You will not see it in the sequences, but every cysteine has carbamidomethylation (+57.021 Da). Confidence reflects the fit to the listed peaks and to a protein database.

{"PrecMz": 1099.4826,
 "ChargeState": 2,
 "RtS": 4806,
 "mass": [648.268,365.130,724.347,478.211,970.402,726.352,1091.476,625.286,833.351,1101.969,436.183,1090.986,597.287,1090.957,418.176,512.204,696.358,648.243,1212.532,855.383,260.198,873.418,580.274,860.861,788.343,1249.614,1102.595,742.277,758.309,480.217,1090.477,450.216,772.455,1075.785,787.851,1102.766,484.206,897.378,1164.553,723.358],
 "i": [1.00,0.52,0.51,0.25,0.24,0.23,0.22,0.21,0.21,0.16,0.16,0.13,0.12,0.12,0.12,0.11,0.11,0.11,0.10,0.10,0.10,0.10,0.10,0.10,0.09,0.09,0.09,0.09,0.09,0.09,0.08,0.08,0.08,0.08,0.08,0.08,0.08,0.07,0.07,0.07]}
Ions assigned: y3 = 436.183 | y5 = 648.268 | y7 = 833.351 | y8 = 970.402 | y10 = 1212.532 | y14++ = 860.861 | b3 = 365.130 | b4 = 478.211 | b5 = 625.286 | b6 = 724.347 | b7 = 855.383 | y3-H2O = 418.176 | y6-H2O = 758.309 | a4 = 450.216 | a5 = 597.287 | precursor-H2O++ = 1090.477 | precursor-NH3++ = 1090.957 | precursor-H2O++ isotope = 1090.986
Interpretation: GCFIFVMMLEHGQPDECK
Posterior probability: 99%
Mods: only the fixed ones; Molecular formula: C95H144N24O28S4; Calculated monoisotopic mass: 2196.9465 Da; Error: +1.9 ppm; Intensity explained: 64%; Bonds covered: 10 of 17; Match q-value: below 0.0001; Observed mass: 2196.951 Da

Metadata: The sample was obtained from Adineta vaga. Recorded for this sample: material: whole animal soluble protein extract. Peptides were produced with trypsin as the protease. Mass spectrometer used: timsTOF Pro.